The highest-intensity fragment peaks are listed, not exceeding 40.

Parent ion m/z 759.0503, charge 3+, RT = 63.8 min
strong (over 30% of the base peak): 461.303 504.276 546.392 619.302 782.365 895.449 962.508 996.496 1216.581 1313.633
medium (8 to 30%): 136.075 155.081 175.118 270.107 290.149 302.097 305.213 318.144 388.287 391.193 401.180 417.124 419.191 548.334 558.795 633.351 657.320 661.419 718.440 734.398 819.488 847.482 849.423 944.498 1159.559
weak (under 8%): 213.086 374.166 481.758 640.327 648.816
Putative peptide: LK[+304.2071]DGEDPGYTLYDLSER - 99%
Elemental formula: C94[13C]7H156N22[15N]2O35; Calculated mass: 2274.1340 Da; Precursor error: -2.2 ppm; Matched intensity: 86%; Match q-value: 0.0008; Residues whose order the peaks leave open: L1-K2, S15-E16
Peak annotations: 175.118 y1 | 391.193 y3 | 504.276 y4 | 619.302 y5 | 782.365 y6 | 895.449 y7 | 996.496 y8 | 1159.559 y9 | 1216.581 y10 | 1313.633 y11 | 657.320 y11++ | 546.392 b2 | 661.419 b3 | 718.440 b4 | 847.482 b5 | 962.508 b6 | 481.758 b6++ | 558.795 b8++ | 640.327 b9++ | 374.166 y3-NH3 | 944.498 b6-H2O | 819.488 a5 | 155.081 int(PG) | 213.086 int(DP) | 270.107 int(DPG) | 302.097 int(DGE) | 318.144 int(PGY) | 417.124 int(DGED) | 419.191 int(PGYT) | 548.334 int(K[+304.2071]D) | 734.398 int(K[+304.2071]DGE) | 136.075 imm(Y) | 305.213 cleaved tag

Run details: Digestion protease: trypsin. Spectrometer: Orbitrap Fusion Lumos.